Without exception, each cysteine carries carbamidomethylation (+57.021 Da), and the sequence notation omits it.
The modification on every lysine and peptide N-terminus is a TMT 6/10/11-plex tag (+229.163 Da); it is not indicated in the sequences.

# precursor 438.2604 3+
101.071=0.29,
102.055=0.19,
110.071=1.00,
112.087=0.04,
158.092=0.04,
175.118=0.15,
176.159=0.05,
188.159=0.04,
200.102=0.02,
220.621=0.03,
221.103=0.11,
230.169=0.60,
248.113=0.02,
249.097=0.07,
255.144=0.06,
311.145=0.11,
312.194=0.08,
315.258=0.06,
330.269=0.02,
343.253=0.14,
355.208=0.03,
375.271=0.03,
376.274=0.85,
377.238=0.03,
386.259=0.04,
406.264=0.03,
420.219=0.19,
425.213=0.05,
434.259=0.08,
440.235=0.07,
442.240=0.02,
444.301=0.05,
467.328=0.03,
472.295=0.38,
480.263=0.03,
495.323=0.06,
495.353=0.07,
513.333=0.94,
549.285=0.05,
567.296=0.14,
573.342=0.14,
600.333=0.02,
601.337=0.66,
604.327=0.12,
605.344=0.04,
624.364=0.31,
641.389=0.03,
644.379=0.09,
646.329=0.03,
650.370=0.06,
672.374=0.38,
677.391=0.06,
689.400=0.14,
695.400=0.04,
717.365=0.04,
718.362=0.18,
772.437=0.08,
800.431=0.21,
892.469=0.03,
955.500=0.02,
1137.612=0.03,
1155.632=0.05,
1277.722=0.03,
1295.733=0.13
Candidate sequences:
* LEEAQHK	0.99
Modifications: only the fixed ones
Formula: C52[13C]8H99N13[15N]2O17
Calculated mass: 1311.7552 Da
Precursor error: +3.1 ppm
Backbone bonds with an ion: 6 of 6
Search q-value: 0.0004
Precursor neutral mass: 1311.759 Da
Ions assigned:
| m/z | ion |
|---|---|
| 101.071 | imm Q |
| 102.055 | imm E |
| 110.071 | imm H |
| 200.102 | internal AQ |
| 230.169 | cleaved tag |
| 315.258 | a1 |
| 343.253 | b1 |
| 376.274 | y1 |
| 444.301 | a2 |
| 472.295 | b2 |
| 495.323 | y2-H2O |
| 513.333 | y2 |
| 573.342 | a3 |
| 601.337 | b3 |
| 624.364 | y3-NH3 |
| 641.389 | y3 |
| 644.379 | a4 |
| 672.374 | b4 |
| 695.400 | y4-NH3 |
| 772.437 | a5 |
| 800.431 | b5 |

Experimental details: Species sampled: Nematostella vectensis. The sample: material: decellularized mesoglea (extracellular matrix). Protease for the digest: trypsin. Acquisition instrument: Q Exactive.